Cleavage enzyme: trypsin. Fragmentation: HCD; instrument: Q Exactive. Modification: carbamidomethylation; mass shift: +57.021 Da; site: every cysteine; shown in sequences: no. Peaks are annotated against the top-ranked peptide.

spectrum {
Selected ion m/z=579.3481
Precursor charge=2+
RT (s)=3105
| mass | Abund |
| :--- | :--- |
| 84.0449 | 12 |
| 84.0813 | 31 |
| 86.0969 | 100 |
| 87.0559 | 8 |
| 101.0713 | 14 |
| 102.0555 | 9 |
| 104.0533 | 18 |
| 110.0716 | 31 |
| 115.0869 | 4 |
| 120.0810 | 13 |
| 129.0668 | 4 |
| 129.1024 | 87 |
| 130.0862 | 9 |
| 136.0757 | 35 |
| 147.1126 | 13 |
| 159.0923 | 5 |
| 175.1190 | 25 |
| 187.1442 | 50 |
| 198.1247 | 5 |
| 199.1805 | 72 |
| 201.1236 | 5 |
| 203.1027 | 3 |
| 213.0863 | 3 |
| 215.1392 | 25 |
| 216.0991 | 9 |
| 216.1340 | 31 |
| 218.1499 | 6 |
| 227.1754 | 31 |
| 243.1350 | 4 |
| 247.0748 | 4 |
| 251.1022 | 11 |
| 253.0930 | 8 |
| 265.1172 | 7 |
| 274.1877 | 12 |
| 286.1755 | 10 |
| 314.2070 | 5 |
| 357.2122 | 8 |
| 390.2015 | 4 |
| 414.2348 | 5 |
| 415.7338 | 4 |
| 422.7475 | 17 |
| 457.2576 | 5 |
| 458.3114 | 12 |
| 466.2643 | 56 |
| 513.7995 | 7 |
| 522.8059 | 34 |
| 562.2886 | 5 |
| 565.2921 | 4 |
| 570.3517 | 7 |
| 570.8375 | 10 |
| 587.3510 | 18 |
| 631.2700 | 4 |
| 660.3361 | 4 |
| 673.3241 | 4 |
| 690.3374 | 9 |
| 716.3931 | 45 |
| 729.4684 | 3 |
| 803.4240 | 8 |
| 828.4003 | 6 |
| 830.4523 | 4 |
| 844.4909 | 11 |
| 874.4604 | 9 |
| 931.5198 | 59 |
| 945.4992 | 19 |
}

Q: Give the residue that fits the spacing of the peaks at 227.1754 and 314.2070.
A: The gap equals 87.0316 and corresponds to serine (S), which has a residue mass of 87.0320.

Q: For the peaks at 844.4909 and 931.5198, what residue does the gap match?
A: The spacing of 87.0289 matches serine (S), whose residue mass is 87.0320.

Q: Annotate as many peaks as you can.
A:
y1 +R	175.1190
y4 +AVL	458.3114
y5 +E	587.3510
y6 +E	716.3931
y7 +K	844.4909
y7++	422.7475
y8 +S	931.5198
y8++	466.2643
y9++ +L	522.8059
b2 +IL	227.1754
b3 +S	314.2070
b5++ +KE	286.1755
y7-NH3++	414.2348
y8-H2O++	457.2576
y9-H2O++	513.7995
a2	199.1805
precursor-NH3++	570.8375
SK-H2O internal	198.1247
LS internal	201.1236
SK internal	216.1340
immonium E-H2O	84.0449
immonium K-NH3	84.0813
immonium L/I	86.0969
immonium E	102.0555

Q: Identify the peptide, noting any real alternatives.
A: {"ILSKEEAVLR": "confident"}

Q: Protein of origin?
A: Fumarylacetoacetase (NEMVEDRAFT_v1g241460, A7RY01), residues 88 to 97.